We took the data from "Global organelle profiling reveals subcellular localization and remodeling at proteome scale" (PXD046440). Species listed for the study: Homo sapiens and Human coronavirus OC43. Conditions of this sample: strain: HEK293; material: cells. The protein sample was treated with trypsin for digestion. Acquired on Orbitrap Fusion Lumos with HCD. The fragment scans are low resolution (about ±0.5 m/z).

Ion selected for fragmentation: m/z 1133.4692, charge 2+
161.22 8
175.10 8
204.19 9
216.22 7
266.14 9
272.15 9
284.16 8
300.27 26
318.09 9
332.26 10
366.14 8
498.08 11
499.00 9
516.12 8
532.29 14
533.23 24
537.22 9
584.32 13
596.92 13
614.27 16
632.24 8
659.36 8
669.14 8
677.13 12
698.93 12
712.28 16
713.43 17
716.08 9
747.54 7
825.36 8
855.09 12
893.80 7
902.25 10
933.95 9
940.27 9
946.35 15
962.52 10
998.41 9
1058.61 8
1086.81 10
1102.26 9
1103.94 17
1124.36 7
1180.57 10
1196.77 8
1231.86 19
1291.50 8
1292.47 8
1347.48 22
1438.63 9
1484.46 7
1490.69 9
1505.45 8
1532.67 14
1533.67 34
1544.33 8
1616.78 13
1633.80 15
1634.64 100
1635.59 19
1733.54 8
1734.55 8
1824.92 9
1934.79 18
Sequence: NSDDTVTWDEYN[Deamidated]IQMYDR (prob. 35%)
Ions assigned: 175.10 y1, 584.32 y4, 712.28 y5, 825.36 y6, 940.27 y7, 1347.48 y10, 1533.67 y11, 1634.64 y12, 1733.54 y13, 533.23 b5, 632.24 b6, 272.15 y2-18, 1616.78 y12-18, 300.27 b3-17, 516.12 b5-17, 614.27 b6-18, 902.25 b8-17, 1124.36 parent-18^2+, 1635.59 y12 13C, 1734.55 y13 13C